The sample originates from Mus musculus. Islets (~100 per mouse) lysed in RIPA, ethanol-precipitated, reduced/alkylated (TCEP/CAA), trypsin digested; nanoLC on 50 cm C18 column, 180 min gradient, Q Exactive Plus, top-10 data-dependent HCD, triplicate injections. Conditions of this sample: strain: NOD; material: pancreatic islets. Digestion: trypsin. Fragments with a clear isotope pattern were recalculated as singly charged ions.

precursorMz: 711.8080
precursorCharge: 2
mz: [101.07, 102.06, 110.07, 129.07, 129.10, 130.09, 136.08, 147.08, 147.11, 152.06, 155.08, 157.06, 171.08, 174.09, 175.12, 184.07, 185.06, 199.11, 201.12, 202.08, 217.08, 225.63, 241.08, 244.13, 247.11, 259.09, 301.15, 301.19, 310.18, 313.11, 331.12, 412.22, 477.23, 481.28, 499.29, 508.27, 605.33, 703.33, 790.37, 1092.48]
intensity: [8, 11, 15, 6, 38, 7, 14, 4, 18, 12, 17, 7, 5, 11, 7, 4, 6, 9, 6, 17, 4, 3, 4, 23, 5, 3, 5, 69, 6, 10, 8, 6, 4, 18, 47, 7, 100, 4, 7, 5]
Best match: NSEEENDPPTYK (0.99)
Molecular formula: C59H87N15O26; Error: +4.8 ppm; Backbone bonds with an ion: 6 of 11; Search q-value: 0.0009; Organism: Mus musculus; Observed mass: 1421.601 Da; Order taken from the database: N1-S2, E4-D7, P9-T10
Peak annotations: 102.06 (imm. E), 129.10 (y1-H2O), 130.09 (y1-NH3), 136.08 (imm. Y), 147.11 (y1), 174.09 (a2), 184.07 (b2-H2O), 185.06 (b2-NH3), 202.08 (b2), 310.18 (y2), 313.11 (b3-H2O), 331.12 (b3), 508.27 (y4), 605.33 (y5), 703.33 (y6-NH3), 1092.48 (y9)